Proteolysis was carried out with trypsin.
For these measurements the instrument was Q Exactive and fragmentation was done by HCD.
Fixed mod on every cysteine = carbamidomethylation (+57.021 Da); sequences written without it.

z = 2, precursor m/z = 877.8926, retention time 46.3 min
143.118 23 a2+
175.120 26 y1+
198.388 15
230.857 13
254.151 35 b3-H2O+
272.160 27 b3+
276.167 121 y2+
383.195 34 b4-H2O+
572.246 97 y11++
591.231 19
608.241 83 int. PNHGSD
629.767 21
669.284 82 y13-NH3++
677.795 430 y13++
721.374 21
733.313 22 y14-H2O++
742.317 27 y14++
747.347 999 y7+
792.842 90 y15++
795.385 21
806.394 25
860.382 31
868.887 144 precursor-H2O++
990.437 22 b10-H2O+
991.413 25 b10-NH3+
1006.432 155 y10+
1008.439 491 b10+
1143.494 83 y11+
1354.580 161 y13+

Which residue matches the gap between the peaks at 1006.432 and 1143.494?
The separation is 137.062, consistent with histidine (H) at residue mass 137.059.

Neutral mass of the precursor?
1753.771 Da, from (m/z − 1.00728) × 2.

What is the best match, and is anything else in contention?
GLTEPNHGSDPGGMETR (near certain, 99%)